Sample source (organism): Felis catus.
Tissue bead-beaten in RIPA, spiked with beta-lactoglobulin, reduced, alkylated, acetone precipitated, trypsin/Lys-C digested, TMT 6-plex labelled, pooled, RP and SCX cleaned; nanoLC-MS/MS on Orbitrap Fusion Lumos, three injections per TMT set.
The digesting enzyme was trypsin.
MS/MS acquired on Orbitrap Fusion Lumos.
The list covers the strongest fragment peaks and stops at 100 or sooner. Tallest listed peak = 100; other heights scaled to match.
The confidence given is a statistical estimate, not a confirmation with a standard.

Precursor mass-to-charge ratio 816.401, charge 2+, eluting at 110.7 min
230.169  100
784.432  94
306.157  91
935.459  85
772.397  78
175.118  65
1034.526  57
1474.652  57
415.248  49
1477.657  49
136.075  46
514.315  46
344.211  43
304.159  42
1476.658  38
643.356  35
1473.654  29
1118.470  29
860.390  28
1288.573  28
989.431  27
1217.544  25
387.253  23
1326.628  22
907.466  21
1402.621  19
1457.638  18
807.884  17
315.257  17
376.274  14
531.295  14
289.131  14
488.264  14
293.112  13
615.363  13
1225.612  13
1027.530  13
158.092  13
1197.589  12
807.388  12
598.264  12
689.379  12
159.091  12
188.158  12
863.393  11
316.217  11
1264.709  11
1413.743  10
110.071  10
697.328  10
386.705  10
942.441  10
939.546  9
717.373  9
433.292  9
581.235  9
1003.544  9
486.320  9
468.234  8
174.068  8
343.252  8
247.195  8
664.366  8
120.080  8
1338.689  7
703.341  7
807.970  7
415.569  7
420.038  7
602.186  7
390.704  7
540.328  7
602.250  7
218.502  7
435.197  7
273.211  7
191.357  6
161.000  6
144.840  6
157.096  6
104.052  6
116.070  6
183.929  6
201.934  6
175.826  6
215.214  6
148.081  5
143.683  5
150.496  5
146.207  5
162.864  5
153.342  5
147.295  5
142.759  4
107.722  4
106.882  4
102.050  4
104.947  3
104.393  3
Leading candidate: [TMT6plex]-NAVEEYVYEMR - very strong, 99%
Formula: C69[13C]4H111N16[15N]O23S | Calculated mass: 1630.7864 Da | Share of listed intensity explained: 57% | Cleavages seen: 10 of 10 | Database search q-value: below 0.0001 | Precursor neutral mass: 1630.787 Da | Stretches of unproven order: none
Fragment assignments: 175.118 y(1) | 306.157 y(2) | 435.197 y(3) | 598.264 y(4) | 697.328 y(5) | 860.390 y(6) | 989.431 y(7) | 1118.470 y(8) | 1217.544 y(9) | 1288.573 y(10) | 344.211 b(1) | 415.248 b(2) | 514.315 b(3) | 643.356 b(4) | 772.397 b(5) | 935.459 b(6) | 1034.526 b(7) | 1197.589 b(8) | 1326.628 b(9) | 158.092 y(1)-NH3 | 289.131 y(2)-NH3 | 581.235 y(4)-NH3 | 316.217 a(1) | 387.253 a(2) | 486.320 a(3) | 615.363 a(4) | 907.466 a(6) | 807.388 prec-H2O(2+) | 807.884 prec-NH3(2+) | 293.112 int. EY | 104.052 imm M | 136.075 imm Y | 230.169 tag ion